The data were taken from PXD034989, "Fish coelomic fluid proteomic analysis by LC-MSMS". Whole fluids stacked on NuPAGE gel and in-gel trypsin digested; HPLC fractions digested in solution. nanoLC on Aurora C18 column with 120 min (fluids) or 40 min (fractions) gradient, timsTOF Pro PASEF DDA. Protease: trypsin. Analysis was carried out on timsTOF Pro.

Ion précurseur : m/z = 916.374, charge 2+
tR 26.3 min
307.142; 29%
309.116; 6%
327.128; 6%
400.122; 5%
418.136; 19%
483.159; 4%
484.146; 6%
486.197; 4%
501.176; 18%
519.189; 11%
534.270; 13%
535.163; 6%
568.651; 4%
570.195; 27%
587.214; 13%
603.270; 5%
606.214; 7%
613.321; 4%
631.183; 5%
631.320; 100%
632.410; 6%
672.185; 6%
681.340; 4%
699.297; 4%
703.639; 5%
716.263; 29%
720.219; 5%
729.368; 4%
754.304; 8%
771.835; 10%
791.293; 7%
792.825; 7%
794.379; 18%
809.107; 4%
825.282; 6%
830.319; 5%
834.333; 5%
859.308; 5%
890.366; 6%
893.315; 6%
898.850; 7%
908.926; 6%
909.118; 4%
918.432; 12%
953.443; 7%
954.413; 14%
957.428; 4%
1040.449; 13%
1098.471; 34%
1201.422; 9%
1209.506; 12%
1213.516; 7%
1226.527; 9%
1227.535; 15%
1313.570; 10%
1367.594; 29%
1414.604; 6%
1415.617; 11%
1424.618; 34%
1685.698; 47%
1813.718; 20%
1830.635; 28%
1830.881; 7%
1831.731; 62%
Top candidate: EC(+57.02)QTSQGSC(+57.02)YPNLC(+57.02)K
Confidence: 99%
Modified residues: carbamidomethylation on C2, carbamidomethylation on C9 and carbamidomethylation on C14; Share of listed intensity explained: 50%; Bonds covered: 11 of 14; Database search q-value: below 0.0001; Protein: C1q domain-containing protein (LOC110520680, A0A8C7VLQ5); Residues: 33-47; Precursor neutral mass: 1830.733 Da
Peak identities: {"307.142": "y2", "534.270": "y4", "631.320": "y5", "794.379": "y6", "954.413": "y7", "1098.471": "y9", "1226.527": "y10", "1313.570": "y11", "1414.604": "y12", "771.835": "y13^2+", "418.136": "b3", "519.189": "b4", "606.214": "b5", "791.293": "b7", "1201.422": "b10", "1209.506": "y10-17", "699.297": "y12-17^2+", "400.122": "b3-18", "501.176": "b4-18", "716.263": "b6-18", "1831.731": "prec"}